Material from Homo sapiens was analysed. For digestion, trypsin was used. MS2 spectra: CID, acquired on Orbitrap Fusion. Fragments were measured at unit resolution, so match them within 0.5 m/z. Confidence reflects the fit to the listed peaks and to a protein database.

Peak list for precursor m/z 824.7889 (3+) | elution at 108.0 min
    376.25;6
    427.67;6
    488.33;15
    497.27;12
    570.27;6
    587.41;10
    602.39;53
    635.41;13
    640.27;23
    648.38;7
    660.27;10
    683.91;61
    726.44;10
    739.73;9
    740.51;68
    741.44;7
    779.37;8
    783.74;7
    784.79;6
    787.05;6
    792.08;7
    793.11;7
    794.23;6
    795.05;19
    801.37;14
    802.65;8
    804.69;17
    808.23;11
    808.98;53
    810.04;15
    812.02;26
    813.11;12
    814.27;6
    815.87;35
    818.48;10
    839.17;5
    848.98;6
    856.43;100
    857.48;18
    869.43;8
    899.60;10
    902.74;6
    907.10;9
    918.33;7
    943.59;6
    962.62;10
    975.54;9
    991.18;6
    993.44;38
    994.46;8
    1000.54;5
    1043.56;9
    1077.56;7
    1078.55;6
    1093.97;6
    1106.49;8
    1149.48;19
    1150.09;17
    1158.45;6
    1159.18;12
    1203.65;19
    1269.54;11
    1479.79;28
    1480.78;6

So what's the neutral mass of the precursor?
Applying (m/z − 1.00728) × 3 yields 2471.345 Da.

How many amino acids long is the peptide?
Its length is 17 residues.

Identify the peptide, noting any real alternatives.
(tmt)-K(tmt)PVAFSDYIHPVC(cam)LPDR 99%

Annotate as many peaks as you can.
427.67 -> b4++; 488.33 -> y8-H2O++; 497.27 -> y8++; 587.41 -> b1; 602.39 -> b7++; 635.41 -> y10++; 660.27 -> y5; 683.91 -> b8++; 740.51 -> b9++; 801.37 -> y13-NH3++ or y13-H2O++; 808.98 -> b10++; 856.43 -> y7; 907.10 -> b12++; 943.59 -> y16++; 993.44 -> y8; 994.46 -> y8 13C; 1043.56 -> b14++; 1106.49 -> y9; 1149.48 -> b16++; 1203.65 -> b7; 1269.54 -> y10; 1479.79 -> b9; 1480.78 -> b9 13C

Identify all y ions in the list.
y5, y7, y8, y9, y10 and y16.

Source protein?
Prothrombin (F2, P00734), residues 470 to 486.

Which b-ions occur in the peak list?
b1, b4, b7, b8, b9, b10, b12, b14 and b16.